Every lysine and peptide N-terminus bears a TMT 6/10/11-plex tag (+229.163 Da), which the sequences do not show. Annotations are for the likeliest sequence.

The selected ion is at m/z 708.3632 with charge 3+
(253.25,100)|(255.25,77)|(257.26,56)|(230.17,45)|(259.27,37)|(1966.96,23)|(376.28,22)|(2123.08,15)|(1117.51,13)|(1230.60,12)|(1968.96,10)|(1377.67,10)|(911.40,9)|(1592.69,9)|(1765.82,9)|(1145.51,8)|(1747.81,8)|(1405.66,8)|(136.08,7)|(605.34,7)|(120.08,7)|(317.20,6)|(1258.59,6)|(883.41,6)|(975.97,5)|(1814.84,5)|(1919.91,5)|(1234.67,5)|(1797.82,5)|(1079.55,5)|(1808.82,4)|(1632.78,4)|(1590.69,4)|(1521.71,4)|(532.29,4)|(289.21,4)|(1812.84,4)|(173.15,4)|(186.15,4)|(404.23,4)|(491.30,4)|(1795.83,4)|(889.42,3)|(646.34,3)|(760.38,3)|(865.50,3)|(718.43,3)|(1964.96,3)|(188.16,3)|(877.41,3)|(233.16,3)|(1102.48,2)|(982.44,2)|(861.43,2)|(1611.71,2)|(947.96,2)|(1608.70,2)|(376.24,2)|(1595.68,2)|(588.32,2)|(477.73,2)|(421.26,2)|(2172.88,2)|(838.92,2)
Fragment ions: 376.28 (y1), 491.30 (y2), 605.34 (y3), 718.43 (y4), 865.50 (y5), 317.20 (b1), 404.23 (b2), 532.29 (b3), 646.34 (b4), 760.38 (b5), 911.40 (b6), 982.44 (b7), 1145.51 (b8), 1258.59 (b9), 1405.66 (b10), 1632.78 (b12), 1747.81 (b13), 588.32 (y3-NH3), 289.21 (a1), 376.24 (a2), 883.41 (a6), 1117.51 (a8), 1230.60 (a9), 1377.67 (a10), 2123.08 (p), 120.08 (immonium F), 136.08 (immonium Y), 230.17 (whole tag)
Candidate sequences:
1. SSQNNEAYLFINDK plus a sodium ion in place of a proton (+21.982 Da), site not determined, 0.90
From protein: Albumin-2 (P08688); Residues: 13-26; Precursor neutral mass: 2122.068 Da

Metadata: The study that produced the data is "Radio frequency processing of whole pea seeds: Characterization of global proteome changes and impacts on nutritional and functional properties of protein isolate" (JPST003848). The biological source of the sample is Lathyrus oleraceus subsp. oleraceus. Recorded for this sample: material: seed protein isolate. Digestion: trypsin. The experiment used Q Exactive as its mass spectrometer.